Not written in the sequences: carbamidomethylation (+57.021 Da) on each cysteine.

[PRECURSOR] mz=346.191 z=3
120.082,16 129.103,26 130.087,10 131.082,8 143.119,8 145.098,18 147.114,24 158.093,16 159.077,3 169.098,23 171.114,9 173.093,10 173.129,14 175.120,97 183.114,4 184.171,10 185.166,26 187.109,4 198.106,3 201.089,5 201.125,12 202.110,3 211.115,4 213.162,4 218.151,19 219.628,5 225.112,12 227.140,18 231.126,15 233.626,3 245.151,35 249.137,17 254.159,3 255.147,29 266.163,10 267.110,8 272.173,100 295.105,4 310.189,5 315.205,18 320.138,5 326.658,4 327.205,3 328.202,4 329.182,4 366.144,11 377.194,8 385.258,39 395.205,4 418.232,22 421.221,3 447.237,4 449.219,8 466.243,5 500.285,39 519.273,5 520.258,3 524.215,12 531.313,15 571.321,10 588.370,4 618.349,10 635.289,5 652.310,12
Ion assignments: y1 +R = 175.120; y2 +P = 272.173; y3 +L = 385.258; y4 +D = 500.285; y5 +A = 571.321; b2 +KH = 266.163; b3 +E = 395.205; b3++ = 198.106; b4 +A = 466.243; b4++ = 233.626; b6 +AD = 652.310; b6++ = 326.658; y1-NH3 = 158.093; y2-NH3 = 255.147; b2-NH3 = 249.137; b3-H2O = 377.194; b4-NH3 = 449.219; b4-NH3++ = 225.112; b5-H2O = 519.273; b5-NH3 = 520.258; int(EA-CO) = 173.093; int(EA) = 201.089; int(HE) = 267.110
Putative peptide: KHEAADLPR
Posterior probability: 99%
Modified residues: none; Monoisotopic mass: 1035.5461 Da; Share of listed intensity explained: 50%; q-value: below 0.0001; Stretches of unproven order: K1-H2

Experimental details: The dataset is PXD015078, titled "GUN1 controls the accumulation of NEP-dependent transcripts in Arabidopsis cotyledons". The material is from Arabidopsis thaliana. The sample: strain: Col-0; genotype: wild type; material: seedlings (cotyledons); treatment: lincomycin; time: 6 days after sowing; extract: soluble protein fraction. Enzyme used for proteolysis: trypsin. For these measurements the instrument was Q Exactive.